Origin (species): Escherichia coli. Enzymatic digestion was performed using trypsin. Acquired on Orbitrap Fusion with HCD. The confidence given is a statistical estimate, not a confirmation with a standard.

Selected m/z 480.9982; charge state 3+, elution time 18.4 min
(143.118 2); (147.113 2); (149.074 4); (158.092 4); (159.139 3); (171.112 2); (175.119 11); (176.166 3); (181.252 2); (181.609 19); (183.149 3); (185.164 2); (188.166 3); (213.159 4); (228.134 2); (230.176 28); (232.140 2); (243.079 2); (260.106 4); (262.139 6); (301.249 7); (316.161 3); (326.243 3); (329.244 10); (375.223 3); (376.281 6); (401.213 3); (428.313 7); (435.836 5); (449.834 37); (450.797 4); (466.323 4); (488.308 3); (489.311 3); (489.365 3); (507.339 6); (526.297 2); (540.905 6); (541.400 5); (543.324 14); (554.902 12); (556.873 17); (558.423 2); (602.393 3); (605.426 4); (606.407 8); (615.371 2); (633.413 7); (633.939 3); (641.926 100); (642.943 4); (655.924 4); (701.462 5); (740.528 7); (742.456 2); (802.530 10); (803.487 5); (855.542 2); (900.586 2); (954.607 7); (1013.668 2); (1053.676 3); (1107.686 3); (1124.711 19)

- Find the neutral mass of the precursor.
  It is 1439.973 Da, since (m/z − 1.00728) × 3 gives that value.

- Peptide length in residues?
  The peptide has 9 residues.

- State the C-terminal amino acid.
  Arginine, R.

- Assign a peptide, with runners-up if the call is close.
  1. [+229.1629]-VVLK[+229.1629]PITGR [very strong, 99%]

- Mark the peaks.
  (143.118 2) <?>; (147.113 2) <?>; (149.074 4) <?>; (158.092 4) <y1-NH3>; (159.139 3) <?>; (171.112 2) <?>; (175.119 11) <y1>; (176.166 3) <?>; (181.252 2) <?>; (181.609 19) <?>; (183.149 3) <?>; (185.164 2) <?>; (188.166 3) <?>; (213.159 4) <?>; (228.134 2) <?>; (230.176 28) <?>; (232.140 2) <y2>; (243.079 2) <?>; (260.106 4) <?>; (262.139 6) <?>; (301.249 7) <a1>; (316.161 3) <y3-NH3>; (326.243 3) <?>; (329.244 10) <b1>; (375.223 3) <?>; (376.281 6) <?>; (401.213 3) <?>; (428.313 7) <b2>; (435.836 5) <?>; (449.834 37) <b4²⁺>; (450.797 4) <y6²⁺>; (466.323 4) <?>; (488.308 3) <?>; (489.311 3) <?>; (489.365 3) <?>; (507.339 6) <y7²⁺>; (526.297 2) <y5-NH3>; (540.905 6) <?>; (541.400 5) <b3>; (543.324 14) <y5>; (554.902 12) <b6²⁺>; (556.873 17) <y8²⁺>; (558.423 2) <?>; (602.393 3) <?>; (605.426 4) <b7²⁺>; (606.407 8) <?>; (615.371 2) <?>; (633.413 7) <?>; (633.939 3) <b8²⁺>; (641.926 100) <?>; (642.943 4) <?>; (655.924 4) <?>; (701.462 5) <?>; (740.528 7) <?>; (742.456 2) <?>; (802.530 10) <?>; (803.487 5) <?>; (855.542 2) <?>; (900.586 2) <y6>; (954.607 7) <?>; (1013.668 2) <y7>; (1053.676 3) <?>; (1107.686 3) <?>; (1124.711 19) <?>

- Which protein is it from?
  Dual-specificity RNA pseudouridine synthase RluA (rluA, Q8XA10), residues 152 to 160.

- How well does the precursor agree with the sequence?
  +9.3 ppm, based on a calculated m/z of 480.9937.

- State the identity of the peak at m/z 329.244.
  The identity of the m/z 329.244 peak is b1: the first residue (V), charge 1+.